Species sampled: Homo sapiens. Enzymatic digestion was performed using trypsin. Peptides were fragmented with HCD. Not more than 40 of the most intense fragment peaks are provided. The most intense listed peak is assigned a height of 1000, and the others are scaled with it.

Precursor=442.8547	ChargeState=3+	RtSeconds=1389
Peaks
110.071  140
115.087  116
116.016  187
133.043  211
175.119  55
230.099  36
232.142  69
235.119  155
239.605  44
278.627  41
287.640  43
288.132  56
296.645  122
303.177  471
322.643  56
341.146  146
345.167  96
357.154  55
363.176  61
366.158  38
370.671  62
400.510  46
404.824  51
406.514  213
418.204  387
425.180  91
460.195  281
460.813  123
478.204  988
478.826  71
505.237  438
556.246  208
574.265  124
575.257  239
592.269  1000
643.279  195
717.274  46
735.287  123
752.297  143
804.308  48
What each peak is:
y1 +R: 175.119
y2 +G: 232.142
y3 +A: 303.177
y4 +D: 418.204
y5 +S: 505.237
y6 +S: 592.269
y7 +C[Carbamidomethyl]: 752.297
y8^2+ +P: 425.180
b2 +HP: 235.119
b3 +Q: 363.176
b4 +D: 478.204
b4^2+: 239.605
b5 +P: 575.257
b5^2+: 288.132
b6 +C[Carbamidomethyl]: 735.287
b3-H2O: 345.167
b4-H2O: 460.195
b6-H2O: 717.274
b7-H2O: 804.308
internal-PQD: 341.146
H immonium: 110.071
C(cam) immonium: 133.043
Peptide: HPQDPC[Carbamidomethyl]SSDAGR
Estimated probability: 99%
Modified residues: carbamidomethylation on C6
Calculated mass: 1325.5419 Da
Cleavages seen: 10 of 11
Protein match: Chordin-like protein 2 (CHRDL2, Q6WN34)
Location: 196-207
Organism: Homo sapiens
Neutral mass: 1325.542 Da